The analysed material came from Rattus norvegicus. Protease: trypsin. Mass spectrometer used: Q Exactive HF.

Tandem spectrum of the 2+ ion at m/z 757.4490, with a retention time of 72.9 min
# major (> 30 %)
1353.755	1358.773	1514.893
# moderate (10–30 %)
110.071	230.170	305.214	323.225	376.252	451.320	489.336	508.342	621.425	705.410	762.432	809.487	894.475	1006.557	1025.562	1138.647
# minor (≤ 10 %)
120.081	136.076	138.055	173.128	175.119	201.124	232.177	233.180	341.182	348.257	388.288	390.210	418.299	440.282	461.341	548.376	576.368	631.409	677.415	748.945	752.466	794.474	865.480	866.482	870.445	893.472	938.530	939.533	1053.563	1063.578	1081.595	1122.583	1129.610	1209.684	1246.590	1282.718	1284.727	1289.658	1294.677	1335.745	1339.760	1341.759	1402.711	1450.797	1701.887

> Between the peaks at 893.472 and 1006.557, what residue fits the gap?
It works out to 113.085, which fits leucine or isoleucine (L/I) (residue mass 113.084).

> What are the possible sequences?
1. [TMTpro]-AISEGMLGK[TMTpro] | 99%

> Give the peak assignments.
451.320 = y1, 508.342 = y2, 621.425 = y3, 752.466 = y4, 809.487 = y5, 938.530 = y6, 1025.562 = y7, 1138.647 = y8, 376.252 = b1, 489.336 = b2, 576.368 = b3, 705.410 = b4, 762.432 = b5, 893.472 = b6, 1006.557 = b7, 1063.578 = b8, 348.257 = a1, 461.341 = a2, 548.376 = a3, 677.415 = a4, 865.480 = a6, 305.214 = tag ion, 866.482 = a6 M+1